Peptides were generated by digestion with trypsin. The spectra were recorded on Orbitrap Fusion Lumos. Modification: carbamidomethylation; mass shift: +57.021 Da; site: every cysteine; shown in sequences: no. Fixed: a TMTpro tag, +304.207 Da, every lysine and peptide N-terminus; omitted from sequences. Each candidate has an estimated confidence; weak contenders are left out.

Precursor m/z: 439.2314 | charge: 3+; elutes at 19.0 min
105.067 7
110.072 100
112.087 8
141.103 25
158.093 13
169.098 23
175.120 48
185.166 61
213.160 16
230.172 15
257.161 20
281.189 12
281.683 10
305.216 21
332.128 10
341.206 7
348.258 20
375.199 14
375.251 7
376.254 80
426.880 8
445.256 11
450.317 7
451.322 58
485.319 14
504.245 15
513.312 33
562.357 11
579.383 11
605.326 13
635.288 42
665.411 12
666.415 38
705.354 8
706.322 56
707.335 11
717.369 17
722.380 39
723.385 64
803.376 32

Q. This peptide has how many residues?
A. Its length is 9 residues.

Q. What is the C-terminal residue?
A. Arginine (R).

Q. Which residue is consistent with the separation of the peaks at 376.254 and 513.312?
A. Gap: 137.058 | Match: histidine (H) | Residue mass: 137.059

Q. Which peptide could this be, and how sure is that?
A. AHPAMEAER
Posterior probability: 0.99

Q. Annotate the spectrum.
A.
110.07 → imm(H)
112.09 → imm(R-NH3)
141.10 → internal PA-CO
158.09 → y1-NH3
169.10 → internal PA
175.12 → y1
257.16 → b2^2
305.22 → whole tag
332.13 → internal AME
341.21 → b4^2
348.26 → a1
375.20 → y3
376.25 → b1
485.32 → a2
504.25 → y4
513.31 → b2
635.29 → y5
706.32 → y6
803.38 → y7

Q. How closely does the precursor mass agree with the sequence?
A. By calculation the m/z is 439.2298, which means an error of +3.7 ppm.

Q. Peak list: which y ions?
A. y1, y3, y4, y5, y6 and y7.

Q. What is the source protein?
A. UBA-like domain-containing protein 1 (Ubald1, Q6P3B2), residues 168 to 176.

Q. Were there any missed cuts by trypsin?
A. There are none.